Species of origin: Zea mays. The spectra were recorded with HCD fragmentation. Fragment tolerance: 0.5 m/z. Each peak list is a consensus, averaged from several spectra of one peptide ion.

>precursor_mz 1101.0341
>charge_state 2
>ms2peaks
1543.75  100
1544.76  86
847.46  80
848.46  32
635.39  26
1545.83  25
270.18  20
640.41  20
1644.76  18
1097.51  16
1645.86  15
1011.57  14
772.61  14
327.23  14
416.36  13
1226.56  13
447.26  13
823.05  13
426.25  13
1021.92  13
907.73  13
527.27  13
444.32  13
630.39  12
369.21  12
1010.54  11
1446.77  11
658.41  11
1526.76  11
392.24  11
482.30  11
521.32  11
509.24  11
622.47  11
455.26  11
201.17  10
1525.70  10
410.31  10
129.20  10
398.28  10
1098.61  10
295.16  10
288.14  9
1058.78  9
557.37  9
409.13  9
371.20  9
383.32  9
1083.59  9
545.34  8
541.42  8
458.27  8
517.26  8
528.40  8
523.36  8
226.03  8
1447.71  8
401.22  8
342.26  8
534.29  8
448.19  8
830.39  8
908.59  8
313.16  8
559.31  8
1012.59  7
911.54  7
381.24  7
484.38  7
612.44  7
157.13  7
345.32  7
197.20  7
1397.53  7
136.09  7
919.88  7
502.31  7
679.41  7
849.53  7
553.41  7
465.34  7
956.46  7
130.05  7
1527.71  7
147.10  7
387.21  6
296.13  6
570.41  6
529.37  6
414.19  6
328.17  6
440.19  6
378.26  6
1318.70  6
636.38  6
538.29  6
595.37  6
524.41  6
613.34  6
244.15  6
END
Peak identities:
m/z 147.10: y1 +K
m/z 521.32: y5
m/z 635.39: y6 +N
m/z 847.46: y8 +PD
m/z 1010.54: y9 +Y
m/z 1097.51: y10 +S
m/z 1226.56: y11 +E
m/z 1446.77: y13 +GY
m/z 1543.75: y14 +P
m/z 772.61: y14^2
m/z 1644.76: y15 +T
m/z 823.05: y15^2
m/z 157.13: b2 +GV
m/z 244.15: b3 +S
m/z 444.32: b5 +SL
m/z 557.37: b6 +L
m/z 658.41: b7 +T
m/z 830.39: y8-17
m/z 1525.70: y14-18
m/z 1526.76: y14-17
m/z 313.16: b4-18
m/z 426.25: b5-18
m/z 640.41: b7-18
m/z 630.39: a7
m/z 129.20: a2 or y1-18
m/z 416.36: a5 or y4-18
m/z 136.09: imm(Y)
m/z 636.38: y6 isotope
m/z 848.46: y8 isotope
m/z 1098.61: y10 isotope
m/z 1447.71: y13 isotope
m/z 1527.71: y14-17 isotope
m/z 1544.76: y14 isotope
m/z 1645.86: y15 isotope
Rank 1: GVSSLLTPGYESYPDNSSSIK
Confidence in the match: 0.99
Modified residues: none; Calculated mass: 2200.0536 Da; Intensity explained: 52%; Backbone bonds with an ion: 13 of 20; Stretches of unproven order: G1-V2, S4-L5, G9-Y10, P14-D15, S17-I20